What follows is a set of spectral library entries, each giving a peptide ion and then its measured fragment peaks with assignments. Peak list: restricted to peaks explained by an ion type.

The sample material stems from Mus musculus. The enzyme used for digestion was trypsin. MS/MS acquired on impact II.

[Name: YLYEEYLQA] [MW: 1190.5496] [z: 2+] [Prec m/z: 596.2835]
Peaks
{200.102, 28%} (y2-H2O)
{249.162, 51%} (a2)
{277.155, 42%} (b2)
{404.143, 36%} (int. YEE-H2O)
{406.196, 41%} (int. LYE)
{422.154, 100%} (int. YEE)
{440.221, 50%} (b3)
{541.262, 46%} (a4)
{551.251, 20%} (b4-H2O)
{569.260, 44%} (b4)
{670.309, 18%} (a5)
{698.310, 65%} (b5)
{861.364, 20%} (b6)
//
ID confidence: 98%